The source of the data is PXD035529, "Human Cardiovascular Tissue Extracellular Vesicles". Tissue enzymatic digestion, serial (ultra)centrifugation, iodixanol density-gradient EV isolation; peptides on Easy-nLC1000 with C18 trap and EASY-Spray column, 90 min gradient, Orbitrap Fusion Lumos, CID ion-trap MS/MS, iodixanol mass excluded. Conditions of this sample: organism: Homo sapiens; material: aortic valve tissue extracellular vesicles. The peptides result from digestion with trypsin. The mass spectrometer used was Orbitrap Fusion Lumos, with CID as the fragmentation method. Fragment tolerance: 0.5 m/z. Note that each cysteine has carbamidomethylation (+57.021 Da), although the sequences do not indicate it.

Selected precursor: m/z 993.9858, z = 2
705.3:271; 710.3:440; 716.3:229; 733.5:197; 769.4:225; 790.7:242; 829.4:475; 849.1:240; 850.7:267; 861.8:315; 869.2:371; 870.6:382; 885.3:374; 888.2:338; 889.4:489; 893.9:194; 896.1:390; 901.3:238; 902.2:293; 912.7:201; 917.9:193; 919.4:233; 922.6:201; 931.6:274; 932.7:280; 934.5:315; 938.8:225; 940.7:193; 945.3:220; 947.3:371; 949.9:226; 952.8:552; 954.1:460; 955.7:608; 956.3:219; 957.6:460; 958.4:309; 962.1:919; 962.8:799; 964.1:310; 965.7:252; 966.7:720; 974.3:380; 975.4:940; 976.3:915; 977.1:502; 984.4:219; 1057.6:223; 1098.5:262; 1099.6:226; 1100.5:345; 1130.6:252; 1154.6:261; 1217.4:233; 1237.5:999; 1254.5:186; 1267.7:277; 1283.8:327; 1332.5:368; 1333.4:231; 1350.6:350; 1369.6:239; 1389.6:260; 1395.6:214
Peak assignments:
705.3 y7
733.5 b6-NH3
861.8 y9
922.6 b8
1237.5 y13
1350.6 y14
1369.6 b13
Candidate: NVIM[Dioxidation]FLGDGM[Oxidation]GVSTVTAAR (outside chance)
Precursor neutral mass: 1985.957 Da